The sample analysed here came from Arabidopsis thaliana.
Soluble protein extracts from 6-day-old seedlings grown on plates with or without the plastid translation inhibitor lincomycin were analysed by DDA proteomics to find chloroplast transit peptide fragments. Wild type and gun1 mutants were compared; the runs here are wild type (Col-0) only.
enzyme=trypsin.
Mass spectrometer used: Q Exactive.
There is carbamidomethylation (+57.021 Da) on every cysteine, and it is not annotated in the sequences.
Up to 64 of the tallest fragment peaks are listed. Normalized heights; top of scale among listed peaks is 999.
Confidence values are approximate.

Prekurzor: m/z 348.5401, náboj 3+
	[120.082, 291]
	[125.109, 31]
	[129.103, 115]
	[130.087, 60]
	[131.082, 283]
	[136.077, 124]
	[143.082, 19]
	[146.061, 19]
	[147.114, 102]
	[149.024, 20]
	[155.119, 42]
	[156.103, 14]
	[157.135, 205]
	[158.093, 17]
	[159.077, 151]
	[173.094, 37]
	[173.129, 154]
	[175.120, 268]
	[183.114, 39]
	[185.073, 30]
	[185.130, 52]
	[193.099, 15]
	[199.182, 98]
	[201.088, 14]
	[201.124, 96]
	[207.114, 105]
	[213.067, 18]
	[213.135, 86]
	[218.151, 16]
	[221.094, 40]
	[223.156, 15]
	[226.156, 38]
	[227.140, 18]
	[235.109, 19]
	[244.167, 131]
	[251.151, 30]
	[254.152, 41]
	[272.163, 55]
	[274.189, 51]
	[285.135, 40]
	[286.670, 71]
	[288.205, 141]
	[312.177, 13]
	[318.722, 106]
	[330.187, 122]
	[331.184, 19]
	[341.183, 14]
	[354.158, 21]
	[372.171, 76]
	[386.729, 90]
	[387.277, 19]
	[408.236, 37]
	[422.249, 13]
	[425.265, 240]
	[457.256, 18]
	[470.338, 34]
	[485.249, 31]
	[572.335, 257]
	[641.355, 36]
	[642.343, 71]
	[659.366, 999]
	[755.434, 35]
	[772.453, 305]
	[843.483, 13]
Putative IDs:
* LSALSFHIR, 99%
Elemental formula: C48H78N14O12; Calculated monoisotopic mass: 1042.5924 Da; Precursor mass error: +5.8 ppm; Explained intensity: 80%; Bond coverage: 7 of 8; Precursor neutral mass: 1042.598 Da; Order not fixed by the main ion series: L1-S2
Peak identities:
m/z 659.366: y5
m/z 772.453: y6
m/z 120.082: imm F
m/z 131.082: internal SA-CO
m/z 175.120: y1
m/z 572.335: y4
m/z 425.265: y3
m/z 157.135: internal AL-CO
m/z 173.129: a2
m/z 159.077: internal SA
m/z 288.205: y2
m/z 244.167: a3
m/z 330.187: y5^2+
m/z 207.114: internal SF-CO
m/z 201.124: b2
m/z 386.729: y6^2+
m/z 213.135: y3^2+
m/z 372.171: internal SFH
m/z 642.343: y5-NH3
m/z 286.670: y4^2+
m/z 272.163: b3
m/z 185.130: internal AL
m/z 254.152: b3-H2O
m/z 285.135: internal FH
m/z 183.114: b2-H2O
m/z 408.236: y3-NH3
m/z 641.355: y5-H2O
m/z 755.434: y6-NH3
m/z 251.151: internal HI
m/z 354.158: internal SFH-H2O
m/z 235.109: internal SF
m/z 457.256: y8-NH3^2+
m/z 158.093: y1-NH3
m/z 223.156: internal HI-CO
m/z 843.483: y7
m/z 422.249: y7^2+